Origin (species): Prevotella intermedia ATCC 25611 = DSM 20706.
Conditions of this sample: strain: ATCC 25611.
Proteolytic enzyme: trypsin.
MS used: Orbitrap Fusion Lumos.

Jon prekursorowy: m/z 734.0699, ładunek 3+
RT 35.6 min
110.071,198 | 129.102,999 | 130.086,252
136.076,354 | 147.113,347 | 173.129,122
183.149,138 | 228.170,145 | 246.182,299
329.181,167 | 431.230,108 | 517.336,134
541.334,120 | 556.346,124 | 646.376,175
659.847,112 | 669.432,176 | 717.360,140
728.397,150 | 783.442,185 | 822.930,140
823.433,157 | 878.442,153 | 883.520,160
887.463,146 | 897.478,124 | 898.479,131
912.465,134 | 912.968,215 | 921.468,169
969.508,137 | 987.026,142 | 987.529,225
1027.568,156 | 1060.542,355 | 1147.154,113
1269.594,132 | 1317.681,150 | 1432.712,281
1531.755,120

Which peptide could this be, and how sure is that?
KVSLQLVDGSIYNHEGTIVK
Estimated confidence: confident

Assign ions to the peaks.
  129.102 y1-H2O
  1060.542 y9
  136.076 immonium Y
  147.113 y1
  246.182 y2
  1432.712 y13
  130.086 y1-NH3
  987.529 y18++ isotope
  912.968 b17-NH3++
  110.071 immonium H
  783.442 y7
  669.432 b6
  646.376 y6
  921.468 b17++
  329.181 SLQ internal
  883.520 b8
  823.433 y15++ isotope
  1027.568 b10
  878.442 y16-NH3++
  728.397 prec-NH3+++
  1317.681 y12
  228.170 b2
  987.026 y18++
  822.930 y15++
  969.508 b18-NH3++
  517.336 y5
  912.465 b17-H2O++
  898.479 y8 isotope
  897.478 y8
  556.346 b5
  1531.755 y14